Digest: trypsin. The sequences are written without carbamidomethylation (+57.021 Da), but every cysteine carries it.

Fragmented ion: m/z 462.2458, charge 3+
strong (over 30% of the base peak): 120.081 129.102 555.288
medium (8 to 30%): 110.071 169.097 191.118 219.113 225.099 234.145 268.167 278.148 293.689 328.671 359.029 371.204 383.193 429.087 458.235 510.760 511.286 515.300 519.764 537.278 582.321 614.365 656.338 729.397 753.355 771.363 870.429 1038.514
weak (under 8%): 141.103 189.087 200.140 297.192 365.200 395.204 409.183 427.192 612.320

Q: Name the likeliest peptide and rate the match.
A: FAKPAVDTPSHSK - almost certain, 99%

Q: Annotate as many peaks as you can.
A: [(110.071, "imm H"), (120.081, "imm F"), (129.102, "y1-H2O"), (141.103, "int(PA-CO)"), (169.097, "int(PA)"), (191.118, "a2"), (200.140, "int(AK)"), (219.113, "b2"), (225.099, "int(SH)"), (234.145, "y2"), (268.167, "int(PAV)"), (278.148, "y5²⁺"), (297.192, "int(AKP)"), (328.671, "y6²⁺"), (365.200, "b7²⁺"), (371.204, "y3"), (383.193, "int(PAVD)"), (409.183, "int(PSHS)"), (458.235, "y4"), (510.760, "y10-H2O²⁺"), (515.300, "b5"), (519.764, "y10²⁺"), (537.278, "y5-H2O"), (555.288, "y5"), (614.365, "b6"), (656.338, "y6"), (729.397, "b7"), (753.355, "y7-H2O"), (771.363, "y7"), (870.429, "y8"), (1038.514, "y10")]

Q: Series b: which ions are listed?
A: b2, b5, b6 and b7.

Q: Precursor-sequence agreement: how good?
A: theoretical_mz=462.2455; error=+0.7 ppm.